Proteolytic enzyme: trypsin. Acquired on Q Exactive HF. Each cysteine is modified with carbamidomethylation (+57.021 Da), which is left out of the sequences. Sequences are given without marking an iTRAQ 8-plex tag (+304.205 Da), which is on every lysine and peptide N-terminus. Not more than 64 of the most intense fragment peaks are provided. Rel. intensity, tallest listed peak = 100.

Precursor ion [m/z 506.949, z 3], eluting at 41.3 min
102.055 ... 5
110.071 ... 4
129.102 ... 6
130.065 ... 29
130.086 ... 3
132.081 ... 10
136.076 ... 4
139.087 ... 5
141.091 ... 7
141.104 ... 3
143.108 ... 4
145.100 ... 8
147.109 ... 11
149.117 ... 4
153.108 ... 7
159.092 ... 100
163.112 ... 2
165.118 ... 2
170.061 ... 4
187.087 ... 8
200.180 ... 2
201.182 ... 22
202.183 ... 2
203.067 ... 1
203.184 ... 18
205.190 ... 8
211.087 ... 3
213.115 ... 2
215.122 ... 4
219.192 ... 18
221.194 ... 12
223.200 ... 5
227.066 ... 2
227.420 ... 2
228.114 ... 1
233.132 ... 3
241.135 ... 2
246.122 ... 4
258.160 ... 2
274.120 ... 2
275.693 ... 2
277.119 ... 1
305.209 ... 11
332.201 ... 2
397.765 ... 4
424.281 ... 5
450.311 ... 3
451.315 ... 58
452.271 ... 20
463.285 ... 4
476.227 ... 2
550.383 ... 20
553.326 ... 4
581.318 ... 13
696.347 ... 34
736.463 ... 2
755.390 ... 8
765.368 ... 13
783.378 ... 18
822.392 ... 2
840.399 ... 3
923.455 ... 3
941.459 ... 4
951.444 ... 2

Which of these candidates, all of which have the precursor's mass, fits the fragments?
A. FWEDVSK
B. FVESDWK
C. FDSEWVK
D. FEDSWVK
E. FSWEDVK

Candidate D. Totals of matched b and y ions: 1 for A, 1 for B, 5 for C, 7 for D and 3 for E.

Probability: 95%
Fragment matches: imm W = 159.092 | y1 = 451.315 | b3 = 696.347 | y2 = 550.383 | b4 = 783.378 | b2 = 581.318 | b4-H2O = 765.368 | whole tag = 305.209 | a1 = 424.281 | imm E = 102.055 | a2 = 553.326 | b5-H2O = 951.444 | y2^2+ = 275.693 | y3 = 736.463 | int DS = 203.067